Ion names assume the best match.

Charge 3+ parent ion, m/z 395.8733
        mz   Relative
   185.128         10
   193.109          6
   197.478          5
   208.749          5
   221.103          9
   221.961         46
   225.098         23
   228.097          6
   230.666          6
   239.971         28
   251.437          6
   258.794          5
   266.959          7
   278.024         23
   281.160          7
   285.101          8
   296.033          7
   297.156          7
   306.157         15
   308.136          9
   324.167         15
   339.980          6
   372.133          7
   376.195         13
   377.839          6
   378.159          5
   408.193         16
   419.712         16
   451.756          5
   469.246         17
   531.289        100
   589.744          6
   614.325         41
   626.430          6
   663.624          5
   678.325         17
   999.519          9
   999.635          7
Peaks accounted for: 531.289 -> y5, 678.325 -> y6 +M(ox), 408.193 -> y7^2 +H, 185.128 -> b2 +AI, 614.325 -> y6-CH4SO, 376.195 -> y7-CH4SO^2, 306.157 -> int. VSH-H2O, 324.167 -> int. VSH, 372.133 -> int. SHM(ox)
ID: AIVSHM(ox)PGTTR, probable, 90%
Modified residues: oxidation on M6
Molecular formula: C49H84N16O16S
Theoretical neutral mass: 1184.5972 Da
Bonds covered: 4 of 10
Order not shown by the fragments: A1-I2, V3-S4, P7-R11

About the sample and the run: Origin (species): Chlorobaculum tepidum TLS. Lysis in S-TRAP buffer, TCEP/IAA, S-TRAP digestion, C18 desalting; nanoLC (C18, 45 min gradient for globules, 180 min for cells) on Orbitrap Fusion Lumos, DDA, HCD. Experimental condition: material: whole cell lysate; time: 40 hours post incubation. Digest: trypsin. Note that fragmentation was by HCD.